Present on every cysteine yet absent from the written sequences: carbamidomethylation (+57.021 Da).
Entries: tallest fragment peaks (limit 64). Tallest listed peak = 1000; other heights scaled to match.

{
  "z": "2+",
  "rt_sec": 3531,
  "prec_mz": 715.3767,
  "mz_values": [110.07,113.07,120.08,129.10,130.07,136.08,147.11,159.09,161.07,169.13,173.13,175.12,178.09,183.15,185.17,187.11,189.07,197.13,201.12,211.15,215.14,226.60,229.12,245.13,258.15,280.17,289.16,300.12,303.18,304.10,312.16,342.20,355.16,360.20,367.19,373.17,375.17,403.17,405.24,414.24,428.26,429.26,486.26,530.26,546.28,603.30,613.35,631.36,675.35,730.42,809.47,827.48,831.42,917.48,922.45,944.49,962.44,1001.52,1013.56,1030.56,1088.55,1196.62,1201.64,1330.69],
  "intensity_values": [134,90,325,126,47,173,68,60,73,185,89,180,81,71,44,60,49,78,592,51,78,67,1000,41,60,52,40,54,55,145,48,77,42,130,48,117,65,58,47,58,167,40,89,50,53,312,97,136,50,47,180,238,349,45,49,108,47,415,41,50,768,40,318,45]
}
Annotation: y1 +R 175.12, y2 +Q 303.18, y3 +G 360.20, y4 +W 546.28, y5 +G 603.30, y7 +DI 831.42, y8 +L 944.49, y9 +G 1001.52, y10 +S 1088.55, y11 +I 1201.64, y12 +E 1330.69, b2 +VE 229.12, b3 +I 342.20, b5 +SG 486.26, a2 201.12, ISG internal 258.15, SGLD internal 373.17, immonium W 159.09
Candidate peptides: {"VEISGLDIGWGQR": "secure, 99%"}
PTMs: none | Elemental formula: C63H100N18O20 | Monoisotopic mass: 1428.7361 Da | Error: +1.9 ppm | Precursor neutral mass: 1428.739 Da | Order not fixed by the main ion series: D7-I8
Further peaks fit a co-eluting peptide: GMDVVDMGNPLSVPVGGATLGR/3 at m/z 714.70, with b2 189.07, b3 304.10, b4 403.17, y7 631.36, y8 730.42, y9 827.48

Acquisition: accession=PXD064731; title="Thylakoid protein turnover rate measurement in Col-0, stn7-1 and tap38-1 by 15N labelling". The sample analysed here came from Arabidopsis thaliana. Thylakoid proteins reduced (TCEP), alkylated (iodoacetamide), trypsin in-solution digest, C18 desalting; nano-LC (Ultimate 3000, PepMap C18) on Orbitrap Exploris 240 with a long acetonitrile gradient; 15N metabolic labelling for turnover. Cleavage enzyme: trypsin. Acquisition: HCD on Orbitrap Exploris 240.